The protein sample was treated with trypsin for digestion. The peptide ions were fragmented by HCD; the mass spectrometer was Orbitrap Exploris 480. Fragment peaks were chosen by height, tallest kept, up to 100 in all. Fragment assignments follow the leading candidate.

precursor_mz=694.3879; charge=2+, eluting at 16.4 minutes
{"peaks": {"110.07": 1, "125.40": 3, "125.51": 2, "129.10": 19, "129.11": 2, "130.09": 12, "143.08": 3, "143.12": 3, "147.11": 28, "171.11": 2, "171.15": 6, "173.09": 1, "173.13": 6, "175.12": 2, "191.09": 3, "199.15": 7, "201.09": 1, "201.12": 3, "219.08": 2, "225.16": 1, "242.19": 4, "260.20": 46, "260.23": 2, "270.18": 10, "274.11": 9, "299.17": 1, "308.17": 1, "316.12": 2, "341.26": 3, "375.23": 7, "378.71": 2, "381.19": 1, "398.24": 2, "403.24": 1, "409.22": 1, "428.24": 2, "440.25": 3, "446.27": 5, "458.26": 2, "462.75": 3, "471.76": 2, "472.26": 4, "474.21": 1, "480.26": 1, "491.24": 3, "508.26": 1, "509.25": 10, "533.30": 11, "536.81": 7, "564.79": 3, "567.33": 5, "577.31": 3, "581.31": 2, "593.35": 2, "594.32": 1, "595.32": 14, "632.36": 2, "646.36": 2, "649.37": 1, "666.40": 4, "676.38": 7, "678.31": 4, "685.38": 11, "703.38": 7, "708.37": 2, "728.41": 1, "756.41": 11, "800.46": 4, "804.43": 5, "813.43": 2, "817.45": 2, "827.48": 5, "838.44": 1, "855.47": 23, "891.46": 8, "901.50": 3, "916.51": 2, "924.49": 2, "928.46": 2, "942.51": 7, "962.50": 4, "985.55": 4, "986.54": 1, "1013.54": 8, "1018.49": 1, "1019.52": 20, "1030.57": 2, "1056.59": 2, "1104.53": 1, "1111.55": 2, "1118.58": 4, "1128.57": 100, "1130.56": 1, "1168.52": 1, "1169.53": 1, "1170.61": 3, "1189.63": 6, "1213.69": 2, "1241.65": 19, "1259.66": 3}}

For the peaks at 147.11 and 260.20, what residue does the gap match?
Gap 113.09: leucine or isoleucine (L/I), residue mass 113.08.

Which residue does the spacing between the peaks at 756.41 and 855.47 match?
Subtraction gives 99.06, which matches the residue mass of valine (V) (99.07).

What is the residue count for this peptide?
13 residues long.

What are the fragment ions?
y1-18 at 129.10, imm R at 129.11, y1-17 at 130.09, AV-28 internal at 143.12, y1 at 147.11, AV internal at 171.11, a2 at 173.13, b2 at 201.12, y2-18 at 242.19, y2 at 260.20, SAD internal at 274.11, y6-17^2 at 308.17, y3 at 375.23, b7^2 at 378.71, b8^2 at 428.24, y4 at 446.27, b9-18^2 at 462.75, b9^2 at 471.76, b4 at 472.26, y5 at 533.30, y10^2 at 536.81, b11^2 at 564.79, y6 at 632.36, a7 at 728.41, b7 at 756.41, y8 at 817.45, a8 at 827.48, b8-17 at 838.44, b8 at 855.47, y9 at 916.51, b9-18 at 924.49, b9 at 942.51, a10 at 985.55, b10 at 1013.54, b11-17 at 1111.55, b11 at 1128.57, b12 at 1241.65

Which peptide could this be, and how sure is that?
SIDRVNAVSADLK
Estimated confidence: 99%

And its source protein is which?
Chemotaxis protein (C3Y92_16585, A0A4P6HNF8, Solidesulfovibrio carbinolicus), residues 480 to 492.